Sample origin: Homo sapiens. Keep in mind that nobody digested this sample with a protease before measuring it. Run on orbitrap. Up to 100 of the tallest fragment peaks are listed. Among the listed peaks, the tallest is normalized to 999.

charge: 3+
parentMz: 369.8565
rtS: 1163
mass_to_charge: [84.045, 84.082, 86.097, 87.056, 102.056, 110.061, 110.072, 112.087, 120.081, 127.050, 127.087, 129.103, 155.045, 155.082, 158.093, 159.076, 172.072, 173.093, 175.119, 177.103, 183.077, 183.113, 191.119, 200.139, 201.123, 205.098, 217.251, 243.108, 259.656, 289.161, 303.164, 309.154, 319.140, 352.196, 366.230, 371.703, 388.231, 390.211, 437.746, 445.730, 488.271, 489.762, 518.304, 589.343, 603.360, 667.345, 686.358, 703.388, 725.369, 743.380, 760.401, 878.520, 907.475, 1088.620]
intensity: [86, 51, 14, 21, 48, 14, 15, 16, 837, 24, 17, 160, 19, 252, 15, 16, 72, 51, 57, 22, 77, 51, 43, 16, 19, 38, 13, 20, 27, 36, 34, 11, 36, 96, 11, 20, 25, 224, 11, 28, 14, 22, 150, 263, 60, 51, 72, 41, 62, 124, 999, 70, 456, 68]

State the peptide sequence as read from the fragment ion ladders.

A precursor at m/z 369.8565 with charge 3+ means a neutral mass of 1106.548 Da.

y series, read from the C-terminus, starting from water plus a proton (19.018):
y1 175.119: +156.101 = R
y2 289.161: +114.042 = N
y3 390.211: +101.050 = T
y4 518.304: +128.093 = K
y5 589.343: +71.039 = A
y6 703.388: +114.045 = N
y7 760.401: +57.013 = G
y8 907.475: +147.074 = F
The last y ion falls 200.08 short of MH+, which corresponds to possibly A + E, or C + P

These steps get as far as (200.08 Da)FGNAKTNR, leaving the gaps open.

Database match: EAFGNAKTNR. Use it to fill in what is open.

200.08 = EA (calculated 200.080)
Peptide mass: 1106.547 Da (calculated).

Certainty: 99%
Fragment matches: immonium E-H2O at 84.045, immonium K-NH3 at 84.082, immonium N at 87.056, a1 at 102.056, immonium R-NH3 at 112.087, immonium F at 120.081, y1-NH3 at 158.093, GN internal at 172.072, a2 at 173.093, y1 at 175.119, FG-CO internal at 177.103, b2-H2O at 183.077, AK internal at 200.139, FG internal at 205.098, GNA internal at 243.108, y4++ at 259.656, y2 at 289.161, y8+++ at 303.164, FGN internal at 319.140, y6++ at 352.196, y7-H2O++ at 371.703, y3 at 390.211, y8-NH3++ at 445.730, y9++ at 489.762, y4 at 518.304, y5 at 589.343, y6-NH3 at 686.358, y6 at 703.388, y7-NH3 at 743.380, y7 at 760.401, y8 at 907.475